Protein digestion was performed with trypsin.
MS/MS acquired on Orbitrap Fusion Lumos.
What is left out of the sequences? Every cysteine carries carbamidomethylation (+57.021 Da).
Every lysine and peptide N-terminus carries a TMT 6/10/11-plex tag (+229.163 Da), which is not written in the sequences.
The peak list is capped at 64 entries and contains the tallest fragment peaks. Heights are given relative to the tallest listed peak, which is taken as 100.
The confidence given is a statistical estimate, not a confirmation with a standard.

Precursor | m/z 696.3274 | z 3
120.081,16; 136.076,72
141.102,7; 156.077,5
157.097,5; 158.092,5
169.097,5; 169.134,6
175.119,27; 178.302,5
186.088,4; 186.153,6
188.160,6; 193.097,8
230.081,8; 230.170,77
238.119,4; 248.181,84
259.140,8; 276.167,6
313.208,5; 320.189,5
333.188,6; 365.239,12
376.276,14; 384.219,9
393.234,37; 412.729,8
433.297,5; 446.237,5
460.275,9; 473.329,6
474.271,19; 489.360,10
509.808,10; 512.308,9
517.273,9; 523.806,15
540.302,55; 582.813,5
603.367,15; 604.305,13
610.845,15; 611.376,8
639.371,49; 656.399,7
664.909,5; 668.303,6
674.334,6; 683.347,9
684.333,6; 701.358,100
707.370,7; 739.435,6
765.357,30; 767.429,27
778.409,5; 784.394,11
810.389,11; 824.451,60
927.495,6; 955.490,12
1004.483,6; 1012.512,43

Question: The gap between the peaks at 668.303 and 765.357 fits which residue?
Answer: The peaks are 97.054 apart, matching proline (P) with residue mass 97.053.

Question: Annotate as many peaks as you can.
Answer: Imm-F = 120.081; Imm-Y = 136.076; y1-NH3 = 158.092; y1 = 175.119; internal QG = 186.088; intact tag = 230.170; y2-NH3 = 259.140; y2 = 276.167; a1 = 365.239; b1 = 393.234; y4-CH4SO = 446.237; a2 = 512.308; y5-CH4SO = 517.273; b2 = 540.302; y6-CH4SO = 604.305; a3 = 611.376; b3 = 639.371; y6 = 668.303; y7-CH4SO = 701.358; a4 = 739.435; y7 = 765.357; b4 = 767.429; b5 = 824.451; a6 = 927.495; b6 = 955.490; b7 = 1012.512

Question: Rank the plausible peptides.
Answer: YFVQGMGYM(ox)PSASM(ox)TR
Confidence: almost certain, 99%

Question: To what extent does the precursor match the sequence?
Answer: That is an error of +3.8 ppm, since the calculated m/z is 696.3248.

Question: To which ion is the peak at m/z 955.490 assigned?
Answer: Ion b6 is the peak at m/z 955.490: the first 6 residues (YFVQGM), charge 1+.

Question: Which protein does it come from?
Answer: Protein NDRG1 (Ndrg1, Q62433), residues 307 to 322.